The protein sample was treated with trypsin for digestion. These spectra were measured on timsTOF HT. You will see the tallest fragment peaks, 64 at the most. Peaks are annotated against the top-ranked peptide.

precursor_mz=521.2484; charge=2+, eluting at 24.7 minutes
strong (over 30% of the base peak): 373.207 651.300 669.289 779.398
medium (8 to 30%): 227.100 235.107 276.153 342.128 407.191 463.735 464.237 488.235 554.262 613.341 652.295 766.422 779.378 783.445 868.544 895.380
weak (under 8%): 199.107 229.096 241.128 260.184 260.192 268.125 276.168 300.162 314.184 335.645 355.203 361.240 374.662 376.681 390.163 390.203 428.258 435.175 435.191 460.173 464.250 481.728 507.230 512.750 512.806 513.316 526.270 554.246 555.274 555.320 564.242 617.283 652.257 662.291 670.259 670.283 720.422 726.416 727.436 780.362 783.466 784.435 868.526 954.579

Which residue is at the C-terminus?
K = lysine.

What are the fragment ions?
m/z 276.153: y2 +EK
m/z 373.207: y3 +P
m/z 488.235: y4 +D
m/z 651.300: y5 +Y
m/z 779.398: y6 +K
m/z 390.203: y6^2
m/z 463.735: y7^2 +F
m/z 554.262: b4
m/z 669.289: b5 +D
m/z 895.380: b7 +PE
m/z 355.203: y3-18
m/z 652.257: b5-17
m/z 374.662: b6-18^2
m/z 235.107: a2
m/z 526.270: a4
m/z 342.128: internal DPE
m/z 407.191: internal KYD
m/z 464.237: y7^2+i

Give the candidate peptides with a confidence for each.
DFKYDPEK
Match confidence: secure, 99%

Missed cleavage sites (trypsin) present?
Yes, 1; the enzyme did not cut after K3.

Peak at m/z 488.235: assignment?
The ion y4 accounts for m/z 488.235: the last 4 residues (DPEK), charge 1+.

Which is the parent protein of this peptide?
Small ribosomal subunit protein uS15 (rps15, A0ABY6HJY6), residues 138 to 145.

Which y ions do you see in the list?
y2, y3, y4, y5, y6 and y7.